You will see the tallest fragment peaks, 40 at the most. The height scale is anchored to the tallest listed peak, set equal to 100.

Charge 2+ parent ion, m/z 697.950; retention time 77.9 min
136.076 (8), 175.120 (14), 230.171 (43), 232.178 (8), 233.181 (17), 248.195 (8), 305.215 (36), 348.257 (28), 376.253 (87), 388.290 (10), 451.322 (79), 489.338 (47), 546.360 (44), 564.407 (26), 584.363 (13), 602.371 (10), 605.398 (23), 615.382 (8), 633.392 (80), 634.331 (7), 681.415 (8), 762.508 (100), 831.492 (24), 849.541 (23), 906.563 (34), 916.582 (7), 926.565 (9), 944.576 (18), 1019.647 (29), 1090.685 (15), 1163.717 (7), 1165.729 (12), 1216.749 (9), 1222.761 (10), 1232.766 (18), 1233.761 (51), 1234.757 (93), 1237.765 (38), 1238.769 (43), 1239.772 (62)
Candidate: (tmtpro)-ALGSPTLK(tmtpro)
Assignment confidence: firm, 99%
PTMs: a TMTpro tag on the N-terminus and a TMTpro tag on K8
Molecular formula: C51[13C]14H113N11[15N]4O17
Theoretical neutral mass: 1393.8790 Da
Intensity explained: 58%
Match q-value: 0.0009
Source protein: Protein FAM110B (Fam110b, Q8C739)
Location: 92-99
Organism: Mus musculus
Order not fixed by the main ion series: P5-T6
Ion assignments: 451.322 y1; 564.407 y2; 762.508 y4; 849.541 y5; 906.563 y6; 1019.647 y7; 376.253 b1; 489.338 b2; 546.360 b3; 633.392 b4; 831.492 b6; 944.576 b7; 615.382 b4-H2O; 926.565 b7-H2O; 348.257 a1; 605.398 a4; 916.582 a7; 305.215 tag ion

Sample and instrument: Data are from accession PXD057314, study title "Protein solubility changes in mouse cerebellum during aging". Biological source: Mus musculus. Recorded for this sample: run type: fraction series; material: cerebellum; fraction: 20. Cleaved with trypsin. The instrument in this experiment was Orbitrap Exploris 480; ions were fragmented by HCD.